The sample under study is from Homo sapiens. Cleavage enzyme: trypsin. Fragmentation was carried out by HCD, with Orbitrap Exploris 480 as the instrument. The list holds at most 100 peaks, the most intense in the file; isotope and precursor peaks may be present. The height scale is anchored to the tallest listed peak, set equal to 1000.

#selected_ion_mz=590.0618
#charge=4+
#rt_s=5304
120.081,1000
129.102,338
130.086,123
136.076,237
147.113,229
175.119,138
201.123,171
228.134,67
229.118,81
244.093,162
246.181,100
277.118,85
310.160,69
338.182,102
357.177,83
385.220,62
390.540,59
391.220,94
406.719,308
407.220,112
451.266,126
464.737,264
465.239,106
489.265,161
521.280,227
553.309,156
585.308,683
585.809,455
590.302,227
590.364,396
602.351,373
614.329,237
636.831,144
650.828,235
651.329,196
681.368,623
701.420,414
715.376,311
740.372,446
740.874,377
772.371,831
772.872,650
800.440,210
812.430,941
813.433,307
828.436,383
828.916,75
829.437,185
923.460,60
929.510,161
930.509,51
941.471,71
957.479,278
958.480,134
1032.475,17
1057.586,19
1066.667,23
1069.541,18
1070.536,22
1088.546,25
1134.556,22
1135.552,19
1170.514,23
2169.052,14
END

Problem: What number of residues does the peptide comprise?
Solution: The peptide is 19 residues long.

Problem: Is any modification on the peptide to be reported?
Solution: Yes - oxidation on M7.

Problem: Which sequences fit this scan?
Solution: RIPREEM[Oxidation]LQMQDIVLNEVK, high

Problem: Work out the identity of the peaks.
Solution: y1-H2O (129.102), y1-NH3 (130.086), y1 (147.113), b4 3+ (175.119), y2 (246.181), b7 3+ (310.160), QDI internal (357.177), b9 3+ (390.540), b6 2+ (391.220), b7 2+ (464.737), b7 2+ M+1 (465.239), y4 (489.265), b8 2+ (521.280), b9 2+ (585.308), b9 2+ M+1 (585.809), y5 (602.351), b10 2+ (650.828), b10 2+ M+1 (651.329), y6 (701.420), b12 2+ (772.371), b12 2+ M+1 (772.872), b13 2+ (828.916), y9 (1057.586)